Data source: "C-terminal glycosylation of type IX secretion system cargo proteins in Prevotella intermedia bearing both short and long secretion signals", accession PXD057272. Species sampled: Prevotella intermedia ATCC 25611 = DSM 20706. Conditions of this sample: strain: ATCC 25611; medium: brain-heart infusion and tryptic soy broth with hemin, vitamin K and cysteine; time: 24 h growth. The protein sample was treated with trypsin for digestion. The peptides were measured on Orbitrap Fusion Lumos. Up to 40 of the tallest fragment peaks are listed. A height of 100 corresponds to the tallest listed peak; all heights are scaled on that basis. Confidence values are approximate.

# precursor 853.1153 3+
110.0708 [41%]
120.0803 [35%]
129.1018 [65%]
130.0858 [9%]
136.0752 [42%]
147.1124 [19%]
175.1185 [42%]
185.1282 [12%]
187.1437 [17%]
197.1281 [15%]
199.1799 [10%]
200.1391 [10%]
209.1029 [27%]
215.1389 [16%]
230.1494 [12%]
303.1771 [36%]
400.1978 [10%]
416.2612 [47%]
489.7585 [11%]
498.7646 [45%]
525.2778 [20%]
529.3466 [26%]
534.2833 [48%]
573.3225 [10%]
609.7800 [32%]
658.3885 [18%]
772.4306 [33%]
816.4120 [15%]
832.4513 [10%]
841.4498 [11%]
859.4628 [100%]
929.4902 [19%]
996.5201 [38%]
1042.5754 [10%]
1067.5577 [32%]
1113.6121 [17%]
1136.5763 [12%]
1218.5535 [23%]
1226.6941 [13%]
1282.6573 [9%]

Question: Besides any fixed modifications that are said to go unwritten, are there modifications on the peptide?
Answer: Yep: trioxidation on C13.

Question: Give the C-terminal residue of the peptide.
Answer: R, arginine.

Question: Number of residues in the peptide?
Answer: Its length is 22 residues.

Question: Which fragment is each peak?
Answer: {"110.0708": "Imm-H", "175.1185": "y1", "185.1282": "int. LA", "187.1437": "a2", "197.1281": "b2-18", "209.1029": "int. AH", "215.1389": "b2", "230.1494": "int. TK", "303.1771": "y2", "400.1978": "b7-17^2+", "416.2612": "y3", "489.7585": "y8-18^2+", "498.7646": "y8^2+", "525.2778": "y9-18^2+", "529.3466": "y4", "534.2833": "y9^2+", "573.3225": "b5", "609.7800": "y10^2+", "658.3885": "y5", "772.4306": "y6", "816.4120": "b7", "841.4498": "y7-18", "859.4628": "y7", "929.4902": "b8", "996.5201": "y8", "1042.5754": "b9", "1067.5577": "y9", "1113.6121": "b10", "1218.5535": "y10", "1226.6941": "b11"}

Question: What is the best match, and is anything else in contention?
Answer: LTTKENELLALLC[Trioxidation]AHSNEILQR
Probability: 90%